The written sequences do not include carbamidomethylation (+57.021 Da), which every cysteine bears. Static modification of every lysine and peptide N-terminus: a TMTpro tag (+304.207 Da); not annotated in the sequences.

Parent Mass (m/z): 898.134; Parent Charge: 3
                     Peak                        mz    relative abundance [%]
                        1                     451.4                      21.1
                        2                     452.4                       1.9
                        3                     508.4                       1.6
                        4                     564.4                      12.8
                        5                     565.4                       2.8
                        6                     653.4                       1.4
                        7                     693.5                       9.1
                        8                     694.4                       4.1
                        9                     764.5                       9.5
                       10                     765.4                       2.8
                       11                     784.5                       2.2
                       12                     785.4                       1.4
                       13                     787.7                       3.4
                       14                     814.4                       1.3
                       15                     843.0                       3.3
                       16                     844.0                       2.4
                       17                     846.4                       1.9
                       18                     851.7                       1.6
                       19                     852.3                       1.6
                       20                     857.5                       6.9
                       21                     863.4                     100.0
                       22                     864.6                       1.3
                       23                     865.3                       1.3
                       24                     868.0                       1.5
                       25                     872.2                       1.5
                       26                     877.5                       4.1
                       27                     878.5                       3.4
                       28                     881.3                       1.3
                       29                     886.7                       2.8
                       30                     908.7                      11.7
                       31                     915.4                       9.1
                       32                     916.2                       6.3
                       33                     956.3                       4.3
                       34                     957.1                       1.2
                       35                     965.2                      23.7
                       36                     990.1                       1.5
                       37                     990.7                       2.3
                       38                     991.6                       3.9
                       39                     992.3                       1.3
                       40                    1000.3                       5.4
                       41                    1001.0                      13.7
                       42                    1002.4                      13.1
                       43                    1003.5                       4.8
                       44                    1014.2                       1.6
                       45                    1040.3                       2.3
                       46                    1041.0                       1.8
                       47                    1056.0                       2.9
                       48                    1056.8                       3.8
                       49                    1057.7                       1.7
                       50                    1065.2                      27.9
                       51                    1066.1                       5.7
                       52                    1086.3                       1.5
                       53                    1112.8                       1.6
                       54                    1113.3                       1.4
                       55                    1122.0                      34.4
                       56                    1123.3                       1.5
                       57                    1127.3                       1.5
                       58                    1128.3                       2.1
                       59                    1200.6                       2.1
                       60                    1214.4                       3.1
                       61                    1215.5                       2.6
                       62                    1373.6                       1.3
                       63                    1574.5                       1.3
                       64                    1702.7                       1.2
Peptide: SFNMMSPTGDNSELLAEIK (prob. 0.99)
Modifications: only the fixed ones; Elemental formula: C104[13C]14H192N24[15N]4O38S2; Theoretical neutral mass: 2691.3745 Da; Share of listed intensity explained: 54%; Cleavages seen: 11 of 18; Precursor neutral mass: 2691.380 Da; Order taken from the database: S1-N3, P7-T8, G9-E13
Assignments:
| m/z | ion |
|---|---|
| 451.4 | y1 |
| 564.4 | y2 |
| 693.5 | y3 |
| 764.5 | y4 |
| 877.5 | y5 |
| 990.7 | y6 |
| 653.4 | b3 |
| 784.5 | b4 |
| 915.4 | b5 |
| 1002.4 | b6 |
| 1200.6 | b8 |
| 1702.7 | b13 |
| 908.7 | b14++ |
| 965.2 | b15++ |
| 1000.3 | b16++ |
| 1065.2 | b17++ |
| 1122.0 | b18++ |
| 843.0 | b13-H2O++ |
| 991.6 | b16-H2O++ |
| 1056.0 | b17-H2O++ |
| 452.4 | y1 M+1 |
| 565.4 | y2 M+1 |
| 694.4 | y3 M+1 |
| 765.4 | y4 M+1 |
| 785.4 | b4 M+1 |
| 916.2 | b5 M+1 |
| 1003.5 | b6 M+1 |

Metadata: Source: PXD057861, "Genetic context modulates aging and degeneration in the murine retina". The sample is from Mus musculus. Sample conditions: material: retina; mixed conditions: nine mouse strains at 4, 12 and 18 months, both sexes, plus pooled carrier channel. The digestion used trypsin. Instrument and fragmentation method: Orbitrap Eclipse, CID. Expect fragment mass errors of up to 0.5 m/z.